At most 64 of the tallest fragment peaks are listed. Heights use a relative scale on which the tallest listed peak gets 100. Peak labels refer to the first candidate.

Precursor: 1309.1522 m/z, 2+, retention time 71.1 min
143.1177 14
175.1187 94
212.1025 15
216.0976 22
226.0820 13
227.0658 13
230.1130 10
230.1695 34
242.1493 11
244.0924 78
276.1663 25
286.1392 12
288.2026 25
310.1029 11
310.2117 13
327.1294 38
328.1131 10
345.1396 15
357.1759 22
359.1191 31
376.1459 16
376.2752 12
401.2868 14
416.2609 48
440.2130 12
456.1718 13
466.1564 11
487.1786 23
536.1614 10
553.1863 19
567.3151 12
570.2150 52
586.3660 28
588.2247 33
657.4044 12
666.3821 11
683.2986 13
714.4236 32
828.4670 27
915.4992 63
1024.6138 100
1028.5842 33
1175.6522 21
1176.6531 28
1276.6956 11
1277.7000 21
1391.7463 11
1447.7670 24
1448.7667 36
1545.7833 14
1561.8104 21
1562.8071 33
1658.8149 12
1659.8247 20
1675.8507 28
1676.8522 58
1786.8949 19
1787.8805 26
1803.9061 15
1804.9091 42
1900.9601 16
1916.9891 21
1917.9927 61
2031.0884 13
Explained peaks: 175.1187 = y1; 288.2026 = y2; 401.2868 = y3; 586.3660 = y5; 657.4044 = y6; 714.4236 = y7; 828.4670 = y8; 915.4992 = y9; 1028.5842 = y10; 1175.6522 = y11; 1276.6956 = y12; 1447.7670 = y14; 1561.8104 = y15; 1675.8507 = y16; 1803.9061 = y17; 1916.9891 = y18; 244.0924 = b2; 359.1191 = b3; 487.1786 = b4; 588.2247 = b5; 1658.8149 = y16-NH3; 1786.8949 = y17-NH3; 226.0820 = b2-H2O; 227.0658 = b2-NH3; 570.2150 = b5-H2O; 683.2986 = b6-H2O; 216.0976 = a2; 212.1025 = int(QT-H2O); 230.1130 = int(QT); 242.1493 = int(LQ); 327.1294 = int(DQT-H2O); 345.1396 = int(DQT); 1176.6531 = y11 M+1; 1448.7667 = y14 M+1; 1562.8071 = y15 M+1; 1659.8247 = y16-NH3 M+1
Top hit: NEDQTILQNNGNTFLSNGAGQIIR
Assignment confidence: very strong
Not ruled out: none
Mods: none | Elemental formula: C109H177N35O40 | Calculated monoisotopic mass: 2616.2892 Da | Matched intensity: 60%

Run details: Sample: Drosophila melanogaster. The sample: material: embryos; time: 18-24 h after egg laying; extract: anti-HA immunoprecipitation; mixed conditions: BRWD3-HA IP and Oregon-R control IP, 3 replicates each. Proteolysis was carried out with trypsin. Data were collected with HCD fragmentation on Orbitrap Fusion.